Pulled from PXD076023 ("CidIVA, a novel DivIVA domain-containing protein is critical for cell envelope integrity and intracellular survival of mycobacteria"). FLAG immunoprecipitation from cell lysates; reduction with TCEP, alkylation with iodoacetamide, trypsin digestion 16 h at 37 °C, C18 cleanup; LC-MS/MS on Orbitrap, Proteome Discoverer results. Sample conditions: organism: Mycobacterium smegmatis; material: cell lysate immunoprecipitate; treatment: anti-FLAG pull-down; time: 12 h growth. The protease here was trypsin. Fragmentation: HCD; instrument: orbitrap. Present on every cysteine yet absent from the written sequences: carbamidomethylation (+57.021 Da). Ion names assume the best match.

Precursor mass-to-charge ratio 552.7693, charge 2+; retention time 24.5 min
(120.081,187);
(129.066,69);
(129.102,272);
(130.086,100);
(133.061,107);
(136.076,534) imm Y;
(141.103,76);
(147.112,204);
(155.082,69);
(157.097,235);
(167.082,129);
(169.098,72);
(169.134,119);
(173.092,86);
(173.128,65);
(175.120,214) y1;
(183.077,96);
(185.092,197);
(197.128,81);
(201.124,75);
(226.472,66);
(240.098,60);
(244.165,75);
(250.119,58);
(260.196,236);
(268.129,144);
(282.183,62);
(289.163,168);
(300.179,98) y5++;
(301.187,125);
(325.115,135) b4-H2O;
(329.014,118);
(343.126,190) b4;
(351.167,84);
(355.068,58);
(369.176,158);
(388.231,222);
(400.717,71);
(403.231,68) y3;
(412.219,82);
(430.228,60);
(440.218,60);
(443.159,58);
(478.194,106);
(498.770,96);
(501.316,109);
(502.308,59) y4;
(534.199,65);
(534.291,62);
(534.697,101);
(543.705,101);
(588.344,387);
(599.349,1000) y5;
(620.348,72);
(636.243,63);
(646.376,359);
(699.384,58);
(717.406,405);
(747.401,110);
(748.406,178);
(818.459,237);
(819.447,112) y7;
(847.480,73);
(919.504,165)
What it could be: {"(-17.03)-QSSGYPVVER": "near certain, 99%"}
PTMs: cyclisation to pyroglutamate on the N-terminus | Explained intensity: 26% | Bonds covered: 6 of 9 | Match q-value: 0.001 | Observed mass: 1103.524 Da | Order not fixed by the main ion series: Q1-S3, V8-E9